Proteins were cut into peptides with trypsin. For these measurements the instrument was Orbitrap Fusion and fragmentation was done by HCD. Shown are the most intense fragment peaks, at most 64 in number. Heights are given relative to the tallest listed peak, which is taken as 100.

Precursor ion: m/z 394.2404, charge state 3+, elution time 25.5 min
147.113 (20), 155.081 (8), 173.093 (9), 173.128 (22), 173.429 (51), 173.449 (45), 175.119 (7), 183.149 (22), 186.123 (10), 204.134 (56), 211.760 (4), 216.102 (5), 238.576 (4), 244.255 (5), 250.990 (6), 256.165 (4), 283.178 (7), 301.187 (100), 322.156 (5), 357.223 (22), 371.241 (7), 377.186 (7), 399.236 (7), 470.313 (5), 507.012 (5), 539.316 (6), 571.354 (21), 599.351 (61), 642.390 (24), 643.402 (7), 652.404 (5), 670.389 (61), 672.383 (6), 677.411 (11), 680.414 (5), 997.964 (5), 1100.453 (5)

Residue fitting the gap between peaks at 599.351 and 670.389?
Between the peaks lies a gap of 71.038, matching alanine (A), for which the residue mass is 71.037.

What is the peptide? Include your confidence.
SIRIEAPIPGK - confident, 99%

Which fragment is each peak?
y3 301.187
b5 599.351
b6 670.389
y2 204.134
a6 642.390
b3 357.223
a2 173.128
a5 571.354
y1 147.113
y2-H2O 186.123
int PG 155.081
y3-H2O 283.178
int RIE 399.236
b4 470.313
y5²⁺ 256.165

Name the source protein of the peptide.
DNA FtsK/SpoIIIE translocase (ftsK, Q18BI9), residues 418 to 428.

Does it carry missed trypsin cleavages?
1 missed: after R3.

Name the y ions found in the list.
y1, y2, y3 and y5.

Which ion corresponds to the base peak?
m/z 301.187 is due to y3, that is, the last 3 residues (PGK), charge 1+.